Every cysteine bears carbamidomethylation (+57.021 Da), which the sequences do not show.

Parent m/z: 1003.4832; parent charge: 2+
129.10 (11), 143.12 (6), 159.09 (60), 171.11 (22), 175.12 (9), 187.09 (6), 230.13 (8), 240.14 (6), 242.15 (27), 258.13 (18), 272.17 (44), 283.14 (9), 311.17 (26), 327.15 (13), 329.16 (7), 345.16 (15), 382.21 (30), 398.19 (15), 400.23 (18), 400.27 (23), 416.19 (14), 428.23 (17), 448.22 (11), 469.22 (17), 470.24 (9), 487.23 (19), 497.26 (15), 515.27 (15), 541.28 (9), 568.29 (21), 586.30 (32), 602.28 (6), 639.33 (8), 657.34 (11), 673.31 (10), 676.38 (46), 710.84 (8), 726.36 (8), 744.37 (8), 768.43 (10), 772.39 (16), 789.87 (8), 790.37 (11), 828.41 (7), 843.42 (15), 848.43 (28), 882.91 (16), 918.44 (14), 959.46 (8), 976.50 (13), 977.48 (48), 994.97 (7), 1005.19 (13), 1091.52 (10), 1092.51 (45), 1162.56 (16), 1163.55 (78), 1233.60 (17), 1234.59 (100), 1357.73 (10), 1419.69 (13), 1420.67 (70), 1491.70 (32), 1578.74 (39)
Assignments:
* 175.12 = y1
* 272.17 = y2
* 400.27 = y3
* 676.38 = y5
* 848.43 = y7
* 977.48 = y8
* 1092.51 = y9
* 1163.55 = y10
* 1234.59 = y11
* 1420.67 = y12
* 710.84 = y12++
* 1491.70 = y13
* 1578.74 = y14
* 789.87 = y14++
* 882.91 = y15++
* 918.44 = y16++
* 171.11 = b2
* 242.15 = b3
* 428.23 = b4
* 515.27 = b5
* 586.30 = b6
* 772.39 = b7
* 843.42 = b8
* 497.26 = b5-H2O
* 568.29 = b6-H2O
* 143.12 = a2
* 994.97 = precursor-NH3++
* 230.13 = internal AW-CO
* 258.13 = internal AW
* 327.15 = internal AWS-H2O
* 329.16 = internal AAW
* 345.16 = internal AWS
* 416.19 = internal AAWS
* 159.09 = imm. W
* 790.37 = y14++ M+1
ID: VAAWSAWAADQ(deam)GDFEKPR
Confidence: near certain
Modifications: deamidation on Q11; Monoisotopic mass: 2004.9330 Da; Precursor error: +9.4 ppm; Cleavages seen: 14 of 17; Source protein: Epidermal growth factor receptor kinase substrate 8 (EPS8, Q12929)

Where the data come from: Sample organism: Homo sapiens. Protein digestion was performed with trypsin. The peptide ions were fragmented by HCD.